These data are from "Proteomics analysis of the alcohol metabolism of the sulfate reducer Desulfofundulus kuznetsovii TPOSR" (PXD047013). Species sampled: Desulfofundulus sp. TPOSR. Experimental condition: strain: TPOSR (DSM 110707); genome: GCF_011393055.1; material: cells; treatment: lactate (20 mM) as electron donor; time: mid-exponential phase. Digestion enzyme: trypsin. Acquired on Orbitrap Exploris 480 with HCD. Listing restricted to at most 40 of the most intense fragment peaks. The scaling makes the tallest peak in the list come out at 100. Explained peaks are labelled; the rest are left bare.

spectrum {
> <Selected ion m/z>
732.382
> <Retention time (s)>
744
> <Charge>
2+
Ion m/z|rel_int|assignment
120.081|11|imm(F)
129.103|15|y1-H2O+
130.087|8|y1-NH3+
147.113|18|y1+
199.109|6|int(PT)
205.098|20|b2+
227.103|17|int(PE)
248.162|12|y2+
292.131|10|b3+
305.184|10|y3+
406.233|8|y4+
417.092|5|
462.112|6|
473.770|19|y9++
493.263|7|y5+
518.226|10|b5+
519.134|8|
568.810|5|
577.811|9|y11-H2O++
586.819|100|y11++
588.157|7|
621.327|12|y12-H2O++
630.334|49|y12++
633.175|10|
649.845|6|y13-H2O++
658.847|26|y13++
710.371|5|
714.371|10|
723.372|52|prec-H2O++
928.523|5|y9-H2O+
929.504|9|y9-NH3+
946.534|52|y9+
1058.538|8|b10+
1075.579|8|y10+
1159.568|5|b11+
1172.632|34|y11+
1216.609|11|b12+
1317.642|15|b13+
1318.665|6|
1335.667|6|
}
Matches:
  FGSPEPTRVSTGTK: 99%
PTMs: none | Elemental formula: C63H102N18O22 | Explained intensity: 89% | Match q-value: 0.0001 | Precursor neutral mass: 1462.749 Da | Residues whose order the peaks leave open: P6-V9